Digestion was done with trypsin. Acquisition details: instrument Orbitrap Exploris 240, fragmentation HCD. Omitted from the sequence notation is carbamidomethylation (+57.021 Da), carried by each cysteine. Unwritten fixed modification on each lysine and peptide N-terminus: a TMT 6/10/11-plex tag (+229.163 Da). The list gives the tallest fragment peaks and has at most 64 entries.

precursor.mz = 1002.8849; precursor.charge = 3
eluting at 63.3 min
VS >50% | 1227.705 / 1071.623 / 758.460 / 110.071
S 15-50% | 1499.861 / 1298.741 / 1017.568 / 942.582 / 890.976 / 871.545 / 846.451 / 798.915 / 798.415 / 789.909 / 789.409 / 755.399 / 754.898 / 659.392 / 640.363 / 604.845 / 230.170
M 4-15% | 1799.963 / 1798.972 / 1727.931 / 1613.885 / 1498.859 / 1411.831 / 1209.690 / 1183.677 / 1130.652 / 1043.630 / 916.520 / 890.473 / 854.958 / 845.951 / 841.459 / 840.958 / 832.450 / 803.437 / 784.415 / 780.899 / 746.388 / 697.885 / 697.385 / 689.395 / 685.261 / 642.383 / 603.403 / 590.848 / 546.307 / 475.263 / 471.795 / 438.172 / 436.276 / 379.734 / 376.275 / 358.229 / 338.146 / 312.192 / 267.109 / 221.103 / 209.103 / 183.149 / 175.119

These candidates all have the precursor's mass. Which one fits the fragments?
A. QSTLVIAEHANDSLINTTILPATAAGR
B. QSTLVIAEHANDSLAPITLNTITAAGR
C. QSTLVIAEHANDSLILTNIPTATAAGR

B

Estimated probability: 0.99
Fragment annotation: 110.07 is imm H | 1227.71 is y12 | 758.46 is b5 | 1071.62 is b8 | 871.55 is b6 | 659.39 is b4 | 942.58 is b7 | 1298.74 is y13 | 755.40 is b12^2+ 13C | 789.91 is b13-H2O^2+ 13C | 604.85 is b9^2+ | 754.90 is b12^2+ | 789.41 is b13-H2O^2+ | 640.36 is b10^2+ | 798.92 is b13^2+ 13C | 846.45 is b14-NH3^2+ | 798.42 is b13^2+ | 1017.57 is y10 | 1499.86 is y15 13C | 230.17 is tag ion | 890.98 is y18-H2O^2+ | 697.89 is b11^2+ 13C | 1498.86 is y15 | 697.39 is b11^2+ | 890.47 is b15^2+ | 803.44 is y8 | 358.23 is b1 | 1727.93 is y17 | 546.31 is b3 | 916.52 is y9 | 1799.96 is y18 13C | 475.26 is y5 | 845.95 is b14-H2O^2+ | 1411.83 is y14 | 175.12 is y1 | 209.10 is internal HA | 338.15 is internal AEH | 854.96 is b14^2+ | 438.17 is internal HAND | 1613.89 is y16 | 1130.65 is y11 | 689.40 is y7 | 746.39 is b12-NH3^2+ | 312.19 is internal PIT | 1043.63 is a8 | 1209.69 is y12-H2O | 1798.97 is y18 | 267.11 is internal EH